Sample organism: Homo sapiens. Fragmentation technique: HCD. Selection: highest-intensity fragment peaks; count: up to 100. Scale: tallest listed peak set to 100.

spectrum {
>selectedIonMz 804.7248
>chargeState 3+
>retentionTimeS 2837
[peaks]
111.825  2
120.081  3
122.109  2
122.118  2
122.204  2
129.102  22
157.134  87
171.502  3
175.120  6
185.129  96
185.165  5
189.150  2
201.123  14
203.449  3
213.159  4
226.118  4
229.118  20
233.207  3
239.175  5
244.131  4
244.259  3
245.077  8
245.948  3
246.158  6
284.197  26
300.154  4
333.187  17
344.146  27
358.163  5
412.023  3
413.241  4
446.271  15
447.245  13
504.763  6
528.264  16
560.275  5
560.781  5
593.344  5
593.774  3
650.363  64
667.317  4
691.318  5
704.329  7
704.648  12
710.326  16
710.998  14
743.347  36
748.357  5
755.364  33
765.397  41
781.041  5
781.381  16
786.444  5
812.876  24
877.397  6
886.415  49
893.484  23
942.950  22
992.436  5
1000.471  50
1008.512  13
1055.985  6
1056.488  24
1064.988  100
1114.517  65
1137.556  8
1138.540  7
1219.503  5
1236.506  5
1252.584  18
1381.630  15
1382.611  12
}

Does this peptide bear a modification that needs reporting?
The answer is no.

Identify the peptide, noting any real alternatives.
ALVEDIFDKEDEDKDGFISAR
Conf.: very high, 99%
Other contenders: n/a

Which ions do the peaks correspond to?
120.081 [immonium F]; 157.134 [a(2)]; 175.120 [y(1)]; 185.129 [b(2)]; 185.165 [internal-LV-CO]; 201.123 [internal-IS]; 213.159 [internal-LV]; 229.118 [internal-VE]; 244.131 [internal-DK]; 245.077 [internal-ED]; 246.158 [y(2)]; 284.197 [b(3)]; 333.187 [y(3)]; 344.146 [internal-VED]; 358.163 [internal-EDI]; 413.241 [b(4)]; 446.271 [y(4)]; 447.245 [y(8)++]; 504.763 [y(9)++]; 528.264 [b(5)]; 560.275 [y(10)-H2O++]; 560.781 [y(10)-H2O++ isotope]; 593.344 [y(5)]; 650.363 [y(6)]; 691.318 [y(12)++]; 710.326 [y(18)+++]; 743.347 [y(19)+++]; 748.357 [y(7)-NH3]; 755.364 [y(13)++]; 765.397 [y(7)]; 781.041 [y(20)+++]; 812.876 [y(14)++]; 877.397 [y(15)-H2O++]; 886.415 [y(15)++]; 893.484 [y(8)]; 942.950 [y(16)++]; 1000.471 [y(17)++]; 1008.512 [y(9)]; 1055.985 [y(18)-H2O++]; 1056.488 [y(18)-NH3++]; 1064.988 [y(18)++]; 1114.517 [y(19)++]; 1137.556 [y(10)]; 1252.584 [y(11)]; 1381.630 [y(12)]